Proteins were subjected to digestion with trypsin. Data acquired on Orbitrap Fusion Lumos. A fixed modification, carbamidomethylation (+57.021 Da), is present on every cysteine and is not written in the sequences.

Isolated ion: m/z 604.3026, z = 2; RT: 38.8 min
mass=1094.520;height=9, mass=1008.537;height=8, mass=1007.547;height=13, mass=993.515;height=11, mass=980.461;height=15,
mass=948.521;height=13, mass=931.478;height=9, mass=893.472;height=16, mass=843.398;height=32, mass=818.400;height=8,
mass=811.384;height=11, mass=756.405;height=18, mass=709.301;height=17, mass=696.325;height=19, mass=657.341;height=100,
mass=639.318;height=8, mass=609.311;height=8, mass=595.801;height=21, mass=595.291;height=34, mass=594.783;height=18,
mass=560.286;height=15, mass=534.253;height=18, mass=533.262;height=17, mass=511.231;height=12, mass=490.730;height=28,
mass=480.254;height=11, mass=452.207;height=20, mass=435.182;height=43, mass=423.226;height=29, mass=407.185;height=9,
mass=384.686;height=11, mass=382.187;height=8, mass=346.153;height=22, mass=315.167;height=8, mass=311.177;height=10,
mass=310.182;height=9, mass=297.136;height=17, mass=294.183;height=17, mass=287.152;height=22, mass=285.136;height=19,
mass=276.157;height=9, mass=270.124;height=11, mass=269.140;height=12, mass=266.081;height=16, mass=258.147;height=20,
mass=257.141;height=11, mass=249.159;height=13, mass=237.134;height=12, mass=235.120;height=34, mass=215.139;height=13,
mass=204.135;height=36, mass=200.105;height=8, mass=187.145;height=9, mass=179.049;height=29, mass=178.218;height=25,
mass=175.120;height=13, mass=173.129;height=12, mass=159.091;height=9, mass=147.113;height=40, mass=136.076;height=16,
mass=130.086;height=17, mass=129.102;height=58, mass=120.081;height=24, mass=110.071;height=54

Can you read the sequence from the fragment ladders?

For the precursor at m/z 604.3026 in charge state 2+, the neutral mass is 1206.591 Da.

With water plus a proton (19.018) as the starting point, the y ladder from the C-terminus reads:
y1 147.113: +128.095 = K
y2 276.157: +129.044 = E
y3 423.226: +147.069 = F
y4 560.286: +137.060 = H
y5 657.341: +97.055 = P
y6 756.405: +99.064 = V
y7 893.472: +137.067 = H
Last y ion to whole peptide (MH+): 314.13 = perhaps Q + W (order unknown)

Reading, N- to C-terminus: (314.13 Da)HVPHFEK (unresolved stretches are given as masses).

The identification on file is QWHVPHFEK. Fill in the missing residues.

QW accounts for the 314.13 gap (calc. 314.138).
The whole peptide comes to 1206.593 Da, against 1206.591 measured.

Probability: 99%
Peaks accounted for: 147.113 = y1 | 276.157 = y2 | 423.226 = y3 | 560.286 = y4 | 657.341 = y5 | 756.405 = y6 | 893.472 = y7 | 452.207 = b3 | 129.102 = y1-H2O | 130.086 = y1-NH3 | 258.147 = y2-H2O | 639.318 = y5-H2O | 297.136 = b2-H2O | 435.182 = b3-NH3 | 533.262 = b4-H2O | 534.253 = b4-NH3 | 384.686 = b6-NH3++ | 287.152 = a2 | 595.801 = prec-NH3++ | 235.120 = internal PH | 237.134 = internal HV | 257.141 = internal HF-CO | 285.136 = internal HF | 382.187 = internal PHF | 511.231 = internal PHFE | 110.071 = H immonium | 120.081 = F immonium | 159.091 = W immonium